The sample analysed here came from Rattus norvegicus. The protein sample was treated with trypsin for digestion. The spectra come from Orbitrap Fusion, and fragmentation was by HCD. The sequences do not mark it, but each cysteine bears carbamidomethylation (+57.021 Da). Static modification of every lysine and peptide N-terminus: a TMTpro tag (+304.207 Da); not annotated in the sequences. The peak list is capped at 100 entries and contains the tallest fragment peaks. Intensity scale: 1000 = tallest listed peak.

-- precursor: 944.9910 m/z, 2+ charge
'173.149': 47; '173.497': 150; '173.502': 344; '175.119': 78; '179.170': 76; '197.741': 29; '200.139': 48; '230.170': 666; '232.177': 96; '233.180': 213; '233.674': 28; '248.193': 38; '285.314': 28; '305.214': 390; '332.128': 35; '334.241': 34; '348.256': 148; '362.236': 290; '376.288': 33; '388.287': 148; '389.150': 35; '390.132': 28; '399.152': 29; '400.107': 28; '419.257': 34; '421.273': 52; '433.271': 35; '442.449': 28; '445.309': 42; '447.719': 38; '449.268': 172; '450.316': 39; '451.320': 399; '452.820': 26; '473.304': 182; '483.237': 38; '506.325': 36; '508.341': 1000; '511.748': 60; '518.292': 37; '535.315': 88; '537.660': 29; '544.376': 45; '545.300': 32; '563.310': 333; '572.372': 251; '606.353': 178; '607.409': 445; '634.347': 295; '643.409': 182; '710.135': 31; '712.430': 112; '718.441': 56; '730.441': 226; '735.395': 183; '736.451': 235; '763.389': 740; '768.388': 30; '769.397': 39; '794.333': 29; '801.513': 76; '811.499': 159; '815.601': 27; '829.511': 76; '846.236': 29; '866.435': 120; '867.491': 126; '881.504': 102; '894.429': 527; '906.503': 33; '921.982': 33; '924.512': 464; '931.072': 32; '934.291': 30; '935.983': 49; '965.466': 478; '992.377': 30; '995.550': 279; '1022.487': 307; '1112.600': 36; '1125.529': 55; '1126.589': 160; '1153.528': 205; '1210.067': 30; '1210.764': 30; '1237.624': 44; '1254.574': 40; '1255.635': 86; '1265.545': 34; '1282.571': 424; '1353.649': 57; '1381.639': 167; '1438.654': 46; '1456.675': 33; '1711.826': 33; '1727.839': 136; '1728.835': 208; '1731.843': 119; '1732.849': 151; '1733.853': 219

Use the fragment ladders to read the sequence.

With a charge of 2+, the precursor at m/z 944.9910 amounts to 1887.967 Da as a neutral molecule.

y series read C-terminus first; origin at water plus a proton (19.018):
y1 451.320: +432.302 = K(+304.21)
y2 508.341: +57.021 = G
y3 607.409: +99.068 = V
y4 736.451: +129.042 = E
y5 867.491: +131.040 = M
y6 924.512: +57.021 = G
y7 995.550: +71.038 = A
y8 1126.589: +131.039 = M
y9 1255.635: +129.046 = E
Beyond the last y ion, up to the whole peptide (MH+): 633.34 = a gap, left open

b series, reading in from the N-terminus, initial value a proton (1.007):
b1 362.236: +361.229 = G with the terminal +304.21
b2 449.268: +87.032 = S
b3 563.310: +114.042 = N
b4 634.347: +71.037 = A
b5 763.389: +129.042 = E
b6 894.429: +131.040 = M
b7 965.466: +71.037 = A
b8 1022.487: +57.021 = G
b9 1153.528: +131.041 = M
b10 1282.571: +129.043 = E
b11 1381.639: +99.068 = V
b12 1438.654: +57.015 = G
From the last b ion to the whole peptide (MH+ - H2O): 432.31 = K(+304.21)

Spectrum assigned to GSNAEMAGMEVGK (calc. 1887.968 Da).

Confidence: 99%
Peak assignments: 305.214 cleaved tag | 332.128 int(AEM) | 334.241 a1 | 362.236 b1 | 389.150 int(EMAG) | 421.273 a2 | 449.268 b2 | 451.320 y1 | 508.341 y2 | 535.315 a3 | 545.300 b3-H2O | 563.310 b3 | 606.353 a4 | 607.409 y3 | 634.347 b4 | 718.441 y4-H2O | 735.395 a5 | 736.451 y4 | 763.389 b5 | 866.435 a6 | 867.491 y5 | 894.429 b6 | 906.503 y6-H2O | 924.512 y6 | 935.983 p-H2O(2+) | 965.466 b7 | 995.550 y7 | 1022.487 b8 | 1125.529 a9 | 1126.589 y8 | 1153.528 b9 | 1237.624 y9-H2O | 1254.574 a10 | 1255.635 y9 | 1265.545 b10-NH3 | 1282.571 b10 | 1353.649 a11 | 1381.639 b11 | 1438.654 b12